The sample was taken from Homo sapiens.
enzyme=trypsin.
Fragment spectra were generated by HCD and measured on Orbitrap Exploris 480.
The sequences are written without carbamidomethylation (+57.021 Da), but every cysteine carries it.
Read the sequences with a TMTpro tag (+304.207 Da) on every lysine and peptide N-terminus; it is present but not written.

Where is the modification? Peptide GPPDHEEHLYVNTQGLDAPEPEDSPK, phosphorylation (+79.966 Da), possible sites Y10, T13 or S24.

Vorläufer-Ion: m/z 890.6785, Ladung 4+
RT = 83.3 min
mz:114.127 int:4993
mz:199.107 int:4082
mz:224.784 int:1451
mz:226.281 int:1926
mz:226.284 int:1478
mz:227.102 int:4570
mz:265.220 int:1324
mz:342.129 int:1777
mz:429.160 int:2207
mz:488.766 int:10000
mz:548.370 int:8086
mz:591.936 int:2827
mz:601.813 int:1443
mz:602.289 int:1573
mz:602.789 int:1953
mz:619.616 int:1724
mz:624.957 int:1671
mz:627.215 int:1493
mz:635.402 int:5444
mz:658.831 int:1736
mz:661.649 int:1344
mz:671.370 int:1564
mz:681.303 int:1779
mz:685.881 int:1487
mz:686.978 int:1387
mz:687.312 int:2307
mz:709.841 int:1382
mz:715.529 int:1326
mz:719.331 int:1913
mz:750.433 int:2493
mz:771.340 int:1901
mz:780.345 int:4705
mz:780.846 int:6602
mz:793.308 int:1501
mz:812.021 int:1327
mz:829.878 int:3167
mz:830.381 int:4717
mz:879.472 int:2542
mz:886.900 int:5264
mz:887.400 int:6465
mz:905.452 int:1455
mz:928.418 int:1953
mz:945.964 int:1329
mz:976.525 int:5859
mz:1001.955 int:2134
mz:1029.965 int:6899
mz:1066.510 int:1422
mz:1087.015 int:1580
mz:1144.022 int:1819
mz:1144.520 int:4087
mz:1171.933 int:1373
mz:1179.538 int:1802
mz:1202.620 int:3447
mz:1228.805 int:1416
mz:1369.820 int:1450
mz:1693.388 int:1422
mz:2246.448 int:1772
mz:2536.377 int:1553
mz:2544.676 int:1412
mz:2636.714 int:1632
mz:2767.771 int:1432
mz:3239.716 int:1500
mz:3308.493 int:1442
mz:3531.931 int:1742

Localization to Y10 is in line with b10^2 at 780.345, b11^2 at 829.878 and b12^2 at 886.900; localization to T13 is not. When tested against y6^2 at 488.766, y6 at 976.525 and b15^2 at 1029.965, the placement at Y10 holds and the placement at S24 does not. Y10 carries the modification: GPPDHEEHLY[+79.9663]VNTQGLDAPEPEDSPK.

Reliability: 99%
Ions assigned: {"internal-PE-CO": 199.107, "internal-PE": 227.102, "internal-PED": 342.129, "internal-PEDS": 429.160, "y6^2": 488.766, "y2": 548.370, "y8^2": 601.813, "b8^2": 602.289, "b8^2+i": 602.789, "y3": 635.402, "b9^2": 658.831, "b4": 671.370, "b15^3": 686.978, "b15^3+i": 687.312, "y4": 750.433, "b10-H2O^2": 771.340, "b10^2": 780.345, "b10^2+i": 780.846, "b11^2": 829.878, "b11^2+i": 830.381, "y5": 879.472, "b12^2": 886.900, "b12^2+i": 887.400, "b13-H2O^2": 928.418, "y6": 976.525, "b15^2": 1029.965, "b7": 1066.510, "b17^2": 1144.022, "b17^2+i": 1144.520, "b18^2": 1179.538, "y8": 1202.620}